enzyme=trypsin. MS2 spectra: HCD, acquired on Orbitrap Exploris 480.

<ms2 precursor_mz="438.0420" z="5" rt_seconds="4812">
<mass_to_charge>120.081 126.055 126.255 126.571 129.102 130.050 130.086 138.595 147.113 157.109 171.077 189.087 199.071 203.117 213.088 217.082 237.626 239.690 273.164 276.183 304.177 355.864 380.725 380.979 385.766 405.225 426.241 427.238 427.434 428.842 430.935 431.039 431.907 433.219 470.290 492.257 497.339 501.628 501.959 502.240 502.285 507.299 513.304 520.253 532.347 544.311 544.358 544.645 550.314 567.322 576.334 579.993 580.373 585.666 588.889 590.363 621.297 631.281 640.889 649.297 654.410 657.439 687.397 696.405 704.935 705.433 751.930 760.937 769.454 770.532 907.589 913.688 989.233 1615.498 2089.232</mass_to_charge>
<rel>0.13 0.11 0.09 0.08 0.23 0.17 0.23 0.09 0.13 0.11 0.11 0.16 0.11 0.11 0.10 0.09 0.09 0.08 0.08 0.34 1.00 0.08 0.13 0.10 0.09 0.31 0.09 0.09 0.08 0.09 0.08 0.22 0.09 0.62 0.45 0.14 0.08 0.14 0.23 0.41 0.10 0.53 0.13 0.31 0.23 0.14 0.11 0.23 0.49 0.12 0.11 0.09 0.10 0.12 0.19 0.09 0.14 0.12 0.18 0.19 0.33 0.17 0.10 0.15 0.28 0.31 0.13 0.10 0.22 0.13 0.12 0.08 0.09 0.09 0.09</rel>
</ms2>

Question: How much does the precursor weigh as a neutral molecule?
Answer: The m/z less the proton mass (1.00728), all multiplied by 5, is 2185.174 Da.

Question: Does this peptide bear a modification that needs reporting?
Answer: The answer is no.

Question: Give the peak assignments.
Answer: 147.113 [y1 +K], 544.358 [y4 +RLQ], 657.439 [y5 +I], 770.532 [y6 +L], 385.766 [y6²⁺], 907.589 [y7 +H], 532.347 [y8²⁺ +R], 588.889 [y9²⁺ +I], 654.410 [y10²⁺ +M], 704.935 [y11²⁺ +T], 470.290 [y11³⁺], 769.454 [y12²⁺ +E], 513.304 [y12³⁺], 304.177 [b2 +RF], 433.219 [b3 +E], 520.253 [b4 +S], 649.297 [b5 +E], 129.102 [y1-H2O], 130.086 [y1-NH3], 580.373 [y9-NH3²⁺], 760.937 [y12-NH3²⁺], 502.240 [b4-H2O], 631.281 [b5-H2O], 276.183 [a2], 405.225 [a3], 492.257 [a4], 621.297 [a5], 189.087 [ES-CO internal], 199.071 [ES-H2O internal], 217.082 [ES internal], 502.285 [TMIR internal], 120.081 [Imm-F], 705.433 [y11²⁺ iso1]

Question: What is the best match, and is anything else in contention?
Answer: RFESEETMIRHLIRLQK [99%]

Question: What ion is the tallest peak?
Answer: The peak at m/z 304.177 is assigned to b2, which represents the first 2 residues (RF), charge 1+.

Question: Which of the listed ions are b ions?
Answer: b2, b3, b4 and b5.

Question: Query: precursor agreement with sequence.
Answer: The error is -2.5 ppm, given a calculated m/z of 438.0431.

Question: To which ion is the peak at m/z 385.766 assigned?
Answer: Assignment for m/z 385.766: y6²⁺, i.e. the last 6 residues (LIRLQK), charge 2+.